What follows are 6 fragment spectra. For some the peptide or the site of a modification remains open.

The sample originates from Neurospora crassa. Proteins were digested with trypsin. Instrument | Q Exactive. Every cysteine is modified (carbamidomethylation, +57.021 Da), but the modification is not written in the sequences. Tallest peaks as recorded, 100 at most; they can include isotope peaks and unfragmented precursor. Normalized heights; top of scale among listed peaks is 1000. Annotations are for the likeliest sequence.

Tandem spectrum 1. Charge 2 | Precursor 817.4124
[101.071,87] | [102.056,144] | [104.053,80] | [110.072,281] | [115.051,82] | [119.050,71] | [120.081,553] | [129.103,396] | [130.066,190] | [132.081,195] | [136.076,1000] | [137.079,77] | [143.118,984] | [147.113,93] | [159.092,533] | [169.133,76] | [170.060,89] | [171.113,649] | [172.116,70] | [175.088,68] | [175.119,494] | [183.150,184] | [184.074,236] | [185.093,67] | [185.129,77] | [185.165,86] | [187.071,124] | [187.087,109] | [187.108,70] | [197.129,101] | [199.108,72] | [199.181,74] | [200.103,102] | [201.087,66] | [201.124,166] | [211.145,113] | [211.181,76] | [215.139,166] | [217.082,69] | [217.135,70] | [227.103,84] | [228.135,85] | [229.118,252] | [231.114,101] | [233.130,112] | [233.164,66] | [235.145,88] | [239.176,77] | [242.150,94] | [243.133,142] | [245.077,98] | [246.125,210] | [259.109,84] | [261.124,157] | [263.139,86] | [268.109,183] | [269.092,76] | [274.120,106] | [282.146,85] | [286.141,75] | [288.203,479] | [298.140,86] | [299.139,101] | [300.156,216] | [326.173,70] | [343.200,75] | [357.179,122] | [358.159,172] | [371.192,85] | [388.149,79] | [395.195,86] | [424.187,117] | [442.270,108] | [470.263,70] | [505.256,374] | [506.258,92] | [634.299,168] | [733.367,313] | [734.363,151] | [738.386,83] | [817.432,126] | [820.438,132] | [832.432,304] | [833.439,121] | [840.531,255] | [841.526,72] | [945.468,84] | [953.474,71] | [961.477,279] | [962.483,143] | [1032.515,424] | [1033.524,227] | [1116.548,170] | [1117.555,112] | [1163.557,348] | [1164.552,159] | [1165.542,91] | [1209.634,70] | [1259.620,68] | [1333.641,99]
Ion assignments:
y1: 175.119
y2: 288.203
y4: 505.256
y5: 634.299
y6: 733.367
y7: 832.432
y8: 961.477
y9: 1032.515
y10: 1163.557
b2: 171.113
b3: 300.156
b4: 357.179
b5: 470.263
y11-17: 1259.620
b3-18: 282.146
a2: 143.118
a5: 442.270
VEG internal: 286.141
Imm-E: 102.056
Imm-M: 104.053
b2+i: 172.116
y4+i: 506.258
y7+i: 833.439
y8+i: 962.483
y9+i: 1033.524
y10+i: 1164.552
Sequences that fit:
#1 AVEGLMAEVVEGCLR via the M+1 peak [0.99]
Chemical formula: C68H117N19O23S2
Calculated monoisotopic mass: 1631.8011 Da
From protein: Elongator complex protein 1 (NCU01486, V5INF5)
Species: Neurospora crassa
Measured neutral mass: 1632.810 Da (M+1 peak)

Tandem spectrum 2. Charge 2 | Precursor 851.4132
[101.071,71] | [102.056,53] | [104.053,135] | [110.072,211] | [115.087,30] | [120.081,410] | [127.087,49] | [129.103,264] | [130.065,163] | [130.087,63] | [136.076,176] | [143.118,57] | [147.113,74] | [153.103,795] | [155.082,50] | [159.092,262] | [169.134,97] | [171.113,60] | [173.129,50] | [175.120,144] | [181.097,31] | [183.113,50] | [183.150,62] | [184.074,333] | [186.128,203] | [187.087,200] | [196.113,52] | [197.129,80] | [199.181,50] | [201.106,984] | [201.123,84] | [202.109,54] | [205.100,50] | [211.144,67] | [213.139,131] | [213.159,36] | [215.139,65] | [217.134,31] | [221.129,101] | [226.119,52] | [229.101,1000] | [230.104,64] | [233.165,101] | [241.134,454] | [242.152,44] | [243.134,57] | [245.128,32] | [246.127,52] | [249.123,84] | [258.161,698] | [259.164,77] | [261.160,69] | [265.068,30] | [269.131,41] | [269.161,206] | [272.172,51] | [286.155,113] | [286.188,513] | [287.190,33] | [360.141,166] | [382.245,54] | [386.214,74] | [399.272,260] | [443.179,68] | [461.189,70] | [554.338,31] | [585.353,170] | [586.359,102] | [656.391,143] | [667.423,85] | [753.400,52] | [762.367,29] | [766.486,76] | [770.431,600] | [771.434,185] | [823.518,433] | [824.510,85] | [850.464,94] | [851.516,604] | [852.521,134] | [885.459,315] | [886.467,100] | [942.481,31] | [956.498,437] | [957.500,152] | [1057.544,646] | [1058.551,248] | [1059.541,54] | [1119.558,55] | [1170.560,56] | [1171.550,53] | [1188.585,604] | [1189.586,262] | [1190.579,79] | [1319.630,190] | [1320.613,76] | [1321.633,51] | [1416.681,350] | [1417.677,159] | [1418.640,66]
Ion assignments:
y2: 286.188
y3: 399.272
y4: 585.353
y5: 656.391
y6: 770.431
y7: 885.459
y8: 956.498
y9: 1057.544
y10: 1188.585
y11: 1319.630
y12: 1416.681
b2: 286.155
y2-17: 269.161
y3-17: 382.245
y6-17: 753.400
a2: 258.161
PMM internal: 360.141
PMMT internal: 461.189
Imm-M: 104.053
Imm-W: 159.092
a2+i: 259.164
y2+i: 287.190
y4+i: 586.359
y6+i: 771.434
y7+i: 886.467
y8+i: 957.500
y9+i: 1058.551
y10+i: 1189.586
y10+2i: 1190.579
y12+i: 1417.677
Sequences that fit:
#1 WVPMMTADNAWLPR(me) [0.70]
Measured neutral mass: 1700.812 Da

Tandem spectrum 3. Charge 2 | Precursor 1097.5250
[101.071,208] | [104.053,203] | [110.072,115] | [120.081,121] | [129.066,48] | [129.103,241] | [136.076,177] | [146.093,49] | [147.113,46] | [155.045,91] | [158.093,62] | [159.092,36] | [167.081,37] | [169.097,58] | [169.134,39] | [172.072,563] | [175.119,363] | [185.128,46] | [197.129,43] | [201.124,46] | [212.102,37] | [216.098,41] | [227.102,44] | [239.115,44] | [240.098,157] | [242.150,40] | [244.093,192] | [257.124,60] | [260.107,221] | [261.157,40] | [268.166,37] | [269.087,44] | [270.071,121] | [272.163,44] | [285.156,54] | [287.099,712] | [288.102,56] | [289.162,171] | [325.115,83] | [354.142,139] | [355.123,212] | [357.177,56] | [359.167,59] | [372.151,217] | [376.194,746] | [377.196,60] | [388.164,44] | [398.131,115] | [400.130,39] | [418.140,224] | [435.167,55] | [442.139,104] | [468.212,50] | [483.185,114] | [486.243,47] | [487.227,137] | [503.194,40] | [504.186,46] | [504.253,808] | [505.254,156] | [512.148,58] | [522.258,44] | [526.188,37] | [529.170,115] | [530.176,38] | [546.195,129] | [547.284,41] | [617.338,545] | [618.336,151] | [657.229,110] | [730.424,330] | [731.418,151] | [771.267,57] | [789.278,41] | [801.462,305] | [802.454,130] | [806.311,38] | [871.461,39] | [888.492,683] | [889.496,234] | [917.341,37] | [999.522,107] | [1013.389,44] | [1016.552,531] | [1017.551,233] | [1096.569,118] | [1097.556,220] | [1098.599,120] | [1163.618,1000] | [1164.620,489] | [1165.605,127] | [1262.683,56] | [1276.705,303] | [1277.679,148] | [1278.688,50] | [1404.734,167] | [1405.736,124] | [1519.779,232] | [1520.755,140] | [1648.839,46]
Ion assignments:
y1: 175.119
y2: 289.162
y3: 376.194
y4: 504.253
y5: 617.338
y6: 730.424
y7: 801.462
y8: 888.492
y9: 1016.552
y10: 1163.618
y11: 1276.705
y13: 1519.779
b2: 172.072
b3: 287.099
b4: 418.140
b5: 546.195
b7: 789.278
b8: 917.341
y1-17: 158.093
y3-17: 359.167
y4-18: 486.243
y4-17: 487.227
y8-17: 871.461
y9-17: 999.522
b2-17: 155.045
b3-18: 269.087
b3-17: 270.071
b4-18: 400.130
b5-17: 529.170
b6-17: 657.229
b7-18: 771.267
AL internal: 185.128
QS internal: 216.098
QI internal: 242.150
QD internal: 244.093
QQ internal: 257.124
MQ internal: 260.107
SAL internal: 272.163
DQI internal: 357.177
QQD internal: 372.151
MQQ internal: 388.164
DMQQ internal: 503.194
Imm-Q: 101.071
Imm-M: 104.053
Imm-F: 120.081
b3+i: 288.102
y3+i: 377.196
y4+i: 505.254
b5-17+i: 530.176
y5+i: 618.336
y8+i: 889.496
y9+i: 1017.551
y10+i: 1164.620
Sequences that fit:
#1 NGDMQQDQIFQSALLQSNR via the M+1 peak [0.99]
Chemical formula: C90H145N29O33S
Calculated monoisotopic mass: 2192.0280 Da
From protein: Syntaxin 2 (syn-2, Q1K7J3)
Species: Neurospora crassa
Measured neutral mass: 2193.035 Da (M+1 peak)

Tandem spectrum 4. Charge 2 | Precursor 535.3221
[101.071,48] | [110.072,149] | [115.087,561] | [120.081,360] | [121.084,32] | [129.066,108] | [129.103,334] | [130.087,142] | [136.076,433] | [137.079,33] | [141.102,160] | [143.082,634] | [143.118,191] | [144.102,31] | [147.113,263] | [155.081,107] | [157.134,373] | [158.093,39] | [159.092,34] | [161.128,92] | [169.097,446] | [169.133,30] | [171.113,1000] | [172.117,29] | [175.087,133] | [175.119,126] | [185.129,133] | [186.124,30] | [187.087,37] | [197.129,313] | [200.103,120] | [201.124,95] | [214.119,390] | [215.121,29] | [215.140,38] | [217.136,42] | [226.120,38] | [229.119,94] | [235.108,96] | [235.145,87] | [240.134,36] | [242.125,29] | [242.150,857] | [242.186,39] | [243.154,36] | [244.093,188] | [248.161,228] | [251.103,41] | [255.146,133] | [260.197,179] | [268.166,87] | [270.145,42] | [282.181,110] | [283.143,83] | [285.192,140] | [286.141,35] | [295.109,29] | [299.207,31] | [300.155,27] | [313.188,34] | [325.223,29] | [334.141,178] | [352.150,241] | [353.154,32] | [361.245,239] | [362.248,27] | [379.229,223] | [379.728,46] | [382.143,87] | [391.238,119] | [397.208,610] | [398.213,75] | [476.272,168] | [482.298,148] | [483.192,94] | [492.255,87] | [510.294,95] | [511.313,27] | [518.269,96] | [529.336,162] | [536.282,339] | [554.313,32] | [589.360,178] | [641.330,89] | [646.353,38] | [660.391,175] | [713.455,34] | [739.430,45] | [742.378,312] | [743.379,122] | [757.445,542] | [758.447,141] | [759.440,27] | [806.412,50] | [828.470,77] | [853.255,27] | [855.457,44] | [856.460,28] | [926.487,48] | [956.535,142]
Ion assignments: -
Sequences that fit: no peptide assigned
Measured neutral mass: 1068.630 Da

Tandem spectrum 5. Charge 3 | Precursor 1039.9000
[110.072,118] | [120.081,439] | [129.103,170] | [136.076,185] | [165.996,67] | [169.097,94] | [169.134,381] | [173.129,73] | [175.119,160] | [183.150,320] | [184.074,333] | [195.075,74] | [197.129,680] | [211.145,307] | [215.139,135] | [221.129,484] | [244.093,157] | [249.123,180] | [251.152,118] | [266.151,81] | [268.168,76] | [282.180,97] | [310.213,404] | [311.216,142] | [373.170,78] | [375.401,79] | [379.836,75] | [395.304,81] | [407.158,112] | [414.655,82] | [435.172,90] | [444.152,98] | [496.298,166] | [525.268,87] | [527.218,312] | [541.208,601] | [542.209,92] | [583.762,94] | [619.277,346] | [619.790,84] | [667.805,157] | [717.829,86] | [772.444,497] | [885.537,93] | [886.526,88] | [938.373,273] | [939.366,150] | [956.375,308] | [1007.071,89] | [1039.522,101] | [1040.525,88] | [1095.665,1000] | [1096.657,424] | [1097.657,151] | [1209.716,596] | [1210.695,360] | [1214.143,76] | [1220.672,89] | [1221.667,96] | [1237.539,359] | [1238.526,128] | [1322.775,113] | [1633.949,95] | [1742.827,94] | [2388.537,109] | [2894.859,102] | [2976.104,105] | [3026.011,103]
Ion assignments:
y1: 175.119
y4: 496.298
y6: 772.444
y7: 885.537
y9: 1095.665
y10: 1209.716
b2: 249.123
a2: 221.129
PPA internal: 266.151
PLA internal: 282.180
PVL internal: 310.213
PACD internal: 444.152
PPACD internal: 541.208
Imm-H: 110.072
Imm-F: 120.081
Imm-Y: 136.076
PVL internal+i: 311.216
PPACD internal+i: 542.209
Sequences that fit:
#1 TFPPACDPSSGSPLAPVLLNPLIYLLHAR via the M+1 peak [0.85]
Chemical formula: C144H226N36O39S
Calculated monoisotopic mass: 3115.6529 Da
From protein: Fungal specific transcription factor (vad-5, Q1K8X7)
Species: Neurospora crassa
Measured neutral mass: 3116.678 Da (M+1 peak)

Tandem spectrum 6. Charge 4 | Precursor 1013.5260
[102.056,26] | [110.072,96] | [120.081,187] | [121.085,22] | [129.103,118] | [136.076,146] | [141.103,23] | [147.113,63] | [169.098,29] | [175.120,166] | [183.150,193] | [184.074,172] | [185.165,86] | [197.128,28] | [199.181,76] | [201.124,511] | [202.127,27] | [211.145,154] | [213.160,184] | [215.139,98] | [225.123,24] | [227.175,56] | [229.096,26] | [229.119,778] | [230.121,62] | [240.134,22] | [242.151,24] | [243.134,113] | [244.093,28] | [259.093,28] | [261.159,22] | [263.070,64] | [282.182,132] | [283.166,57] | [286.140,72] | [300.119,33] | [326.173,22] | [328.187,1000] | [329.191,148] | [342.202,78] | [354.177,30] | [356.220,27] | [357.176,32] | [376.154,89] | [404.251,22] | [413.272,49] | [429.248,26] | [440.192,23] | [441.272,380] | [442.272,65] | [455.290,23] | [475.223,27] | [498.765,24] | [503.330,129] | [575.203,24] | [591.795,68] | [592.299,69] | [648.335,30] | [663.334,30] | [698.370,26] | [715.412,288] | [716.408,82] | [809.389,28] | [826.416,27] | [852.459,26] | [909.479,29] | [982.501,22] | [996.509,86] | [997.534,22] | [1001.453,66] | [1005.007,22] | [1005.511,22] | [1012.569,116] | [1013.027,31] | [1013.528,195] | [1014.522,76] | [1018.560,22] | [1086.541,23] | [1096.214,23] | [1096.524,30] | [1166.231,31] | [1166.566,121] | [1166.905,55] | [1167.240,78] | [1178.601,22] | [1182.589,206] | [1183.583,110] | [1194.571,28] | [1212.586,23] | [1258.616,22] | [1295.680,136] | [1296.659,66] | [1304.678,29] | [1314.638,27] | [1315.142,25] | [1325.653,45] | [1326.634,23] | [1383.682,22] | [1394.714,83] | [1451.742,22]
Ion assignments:
y1: 175.120
y4: 503.330
y6: 715.412
y7: 852.459
y8: 909.479
y9: 996.509
y9(2+): 498.765
y11: 1182.589
y11(2+): 591.795
y12: 1295.680
y12(2+): 648.335
y13: 1394.714
y15(2+): 826.416
y18(2+): 1005.007
y19(2+): 1086.541
y23(2+): 1314.638
y29(3+): 1096.214
y31(3+): 1166.231
b2: 229.119
b3: 328.187
b4: 441.272
y6-17: 698.370
a2: 201.124
IP-28 internal: 183.150
LV-28 internal: 185.165
TL-18 internal: 197.128
LI-28 internal: 199.181
IP internal: 211.145
LV internal: 213.160
TL internal: 215.139
IE-18 internal: 225.123
LI internal: 227.175
IE internal: 243.134
DQ internal: 244.093
PIA internal: 282.182
EVI internal: 342.202
LDQ internal: 357.176
PIAF internal: 429.248
Imm-E: 102.056
Imm-H: 110.072
Imm-F: 120.081
Imm-Y: 136.076
Imm-F+i: 121.085
a2+i: 202.127
b2+i: 230.121
b3+i: 329.191
b4+i: 442.272
y11(2+)+i: 592.299
y18(2+)+i: 1005.511
y31(3+)+i: 1166.566
y31(3+)+2i: 1166.905
y31(3+)+3i: 1167.240
y11+i: 1183.583
y23(2+)+i: 1315.142
Sequences that fit:
#1 DLVLIPIAFTSDHIETLYELDQEVIGESGHPDTVKR via the M+1 peak [0.99]
Chemical formula: C181H285N45O60
Calculated monoisotopic mass: 4049.0633 Da
From protein: Ferrochelatase (NCU08291, Q7SA94)
Species: Neurospora crassa
Measured neutral mass: 4050.075 Da (M+1 peak)